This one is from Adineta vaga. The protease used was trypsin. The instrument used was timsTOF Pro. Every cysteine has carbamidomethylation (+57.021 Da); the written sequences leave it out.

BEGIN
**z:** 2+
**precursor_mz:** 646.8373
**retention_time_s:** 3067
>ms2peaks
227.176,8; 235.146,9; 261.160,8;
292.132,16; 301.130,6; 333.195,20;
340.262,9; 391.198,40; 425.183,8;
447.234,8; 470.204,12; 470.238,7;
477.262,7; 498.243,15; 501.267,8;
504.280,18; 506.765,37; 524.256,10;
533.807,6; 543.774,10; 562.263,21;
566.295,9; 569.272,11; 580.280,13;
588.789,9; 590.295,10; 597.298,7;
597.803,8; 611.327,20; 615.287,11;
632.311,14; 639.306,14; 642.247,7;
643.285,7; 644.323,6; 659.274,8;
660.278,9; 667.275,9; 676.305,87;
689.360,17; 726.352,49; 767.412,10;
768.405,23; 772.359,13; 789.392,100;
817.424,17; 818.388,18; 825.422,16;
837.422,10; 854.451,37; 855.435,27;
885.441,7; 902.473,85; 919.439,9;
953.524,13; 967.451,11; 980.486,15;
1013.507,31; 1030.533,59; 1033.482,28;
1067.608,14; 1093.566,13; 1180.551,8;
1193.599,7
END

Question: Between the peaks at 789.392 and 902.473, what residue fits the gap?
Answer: The gap equals 113.081 and corresponds to leucine or isoleucine (L/I), which has a residue mass of 113.084.

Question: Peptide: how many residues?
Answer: Number of residues: 10.

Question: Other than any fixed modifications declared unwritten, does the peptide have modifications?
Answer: Modifications to report: none.

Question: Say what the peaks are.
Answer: {"y2 +WK": 333.195, "y3 +N": 447.234, "y4 +D": 562.263, "y5 +N": 676.305, "y6 +I": 789.392, "y7 +L": 902.473, "y8 +Q": 1030.533, "y9 +Y": 1193.599, "y9^2": 597.298, "b3 +VYQ": 391.198, "b4 +L": 504.280, "y5-NH3": 659.274, "y6-NH3": 772.359, "y7-NH3": 885.441, "y8-NH3": 1013.507, "y8-H2O^2": 506.765, "y9-NH3^2": 588.789, "a2": 235.146, "internal LI": 227.176, "internal YQ": 292.132, "internal NW": 301.130, "y9^2 13C": 597.803}

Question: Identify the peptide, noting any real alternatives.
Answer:
* VYQLINDNWK	99%
Looks chimeric with: IFNTWMGEPAK, 2+, precursor 647.32. Ions: b2 261.160, y5 501.267, y6 632.311, y7 818.388, y8 919.439, y9 1033.482, y10 1180.551